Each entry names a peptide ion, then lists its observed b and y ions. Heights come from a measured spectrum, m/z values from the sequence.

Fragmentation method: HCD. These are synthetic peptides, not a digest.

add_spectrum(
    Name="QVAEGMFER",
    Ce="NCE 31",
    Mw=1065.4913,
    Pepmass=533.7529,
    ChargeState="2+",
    mz=[175.119,228.134,299.171,304.162,420.189,451.230,582.270,639.292,768.334,839.372,938.440],
    RelativeIntensity=[135,108,14,77,22,178,62,682,295,999,77],
    label=["y1","b2","b3","y2","y7++","y3","y4","y5","y6","y7","y8"]
)

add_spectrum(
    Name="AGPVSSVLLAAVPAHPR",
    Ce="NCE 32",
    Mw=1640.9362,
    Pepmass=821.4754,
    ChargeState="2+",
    mz=[175.119,226.119,272.172,325.187,409.231,412.219,466.277,480.268,577.320,598.320,676.389,711.404,747.426,757.446,785.957,818.463,824.488,895.525,931.547,966.562,1044.631,1065.630,1143.700,1230.732,1317.764],
    RelativeIntensity=[109,349,410,123,55,110,13,33,999,107,400,180,619,36,13,983,100,87,705,76,771,30,178,238,294],
    label=["y1","b3","y2","b4","y3","b5","y9++","y4","y5","b7","y6","b8","y7","y15++","y16++","y8","b9","b10","y9","b11","y10","b12","y11","y12","y13"]
)

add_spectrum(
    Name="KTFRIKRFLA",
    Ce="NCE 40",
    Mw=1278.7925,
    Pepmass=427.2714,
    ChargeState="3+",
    mz=[203.139,452.298,465.803,506.309,525.832,533.319,576.356,634.404,646.404,747.488],
    RelativeIntensity=[44,44,8,60,230,13,999,96,33,154],
    label=["y2","y7++","b7++","y4","y8++","b4","y9++","y5","b5","y6"]
)

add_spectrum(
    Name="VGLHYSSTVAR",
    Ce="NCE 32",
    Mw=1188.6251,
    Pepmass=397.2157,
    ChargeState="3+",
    mz=[157.097,173.116,175.119,223.640,246.156,270.181,345.224,392.203,407.240,446.272,460.733,517.275,533.304,545.786,570.303,620.336,657.336,744.367,783.400,845.415,920.458],
    RelativeIntensity=[43,9,346,7,359,5,329,7,83,232,580,26,261,132,40,861,29,14,999,8,80],
    label=["b2","y3++","y1","y4++","y2","b3","y3","y7++","b4","y4","y8++","y9++","y5","y10++","b5","y6","b6","b7","y7","b8","y8"]
)